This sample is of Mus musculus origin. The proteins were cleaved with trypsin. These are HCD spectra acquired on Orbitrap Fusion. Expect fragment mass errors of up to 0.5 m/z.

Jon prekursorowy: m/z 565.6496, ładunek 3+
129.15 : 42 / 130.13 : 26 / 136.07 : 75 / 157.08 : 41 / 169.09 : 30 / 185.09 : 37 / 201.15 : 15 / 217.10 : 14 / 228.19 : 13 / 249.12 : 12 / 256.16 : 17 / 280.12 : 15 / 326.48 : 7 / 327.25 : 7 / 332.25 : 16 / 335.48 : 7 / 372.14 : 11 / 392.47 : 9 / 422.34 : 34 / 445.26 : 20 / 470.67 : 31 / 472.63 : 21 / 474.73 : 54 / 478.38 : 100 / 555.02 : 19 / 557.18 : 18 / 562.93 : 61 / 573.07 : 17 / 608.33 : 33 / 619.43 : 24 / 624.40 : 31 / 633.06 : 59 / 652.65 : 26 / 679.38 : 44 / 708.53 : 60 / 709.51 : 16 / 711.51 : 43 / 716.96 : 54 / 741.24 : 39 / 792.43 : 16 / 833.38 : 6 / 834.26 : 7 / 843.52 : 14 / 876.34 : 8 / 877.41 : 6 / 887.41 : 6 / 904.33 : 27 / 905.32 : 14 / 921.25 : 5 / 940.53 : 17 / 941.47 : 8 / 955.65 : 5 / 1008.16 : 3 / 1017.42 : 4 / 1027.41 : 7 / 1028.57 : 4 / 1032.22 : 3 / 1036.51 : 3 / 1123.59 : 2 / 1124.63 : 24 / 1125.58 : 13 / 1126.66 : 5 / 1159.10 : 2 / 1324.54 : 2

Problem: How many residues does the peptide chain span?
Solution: Its length is 17 residues.

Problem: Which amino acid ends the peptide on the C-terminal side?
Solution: Residue: lysine (K).

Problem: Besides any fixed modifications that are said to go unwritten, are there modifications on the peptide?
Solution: The answer is no.

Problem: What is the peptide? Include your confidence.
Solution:
#1 GSEPSLPSPASKPISLK	high

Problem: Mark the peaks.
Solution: y11^2+ (562.93), y14^3+ (474.73), y14^2+ (711.51), y1-H2O (129.15), y8^2+ (422.34), y9^2+ (470.67), y12^2+ (619.43), y11 (1124.63), y5 (557.18), y9 (940.53), b3-H2O (256.16), y8 (843.52), y11 13C (1125.58), y9 13C (941.47), b9-H2O (834.26), y10 (1027.41), y10 13C (1028.57)

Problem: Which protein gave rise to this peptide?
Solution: [F-actin]-monooxygenase MICAL3 (Mical3, Q8CJ19), residues 1346 to 1362.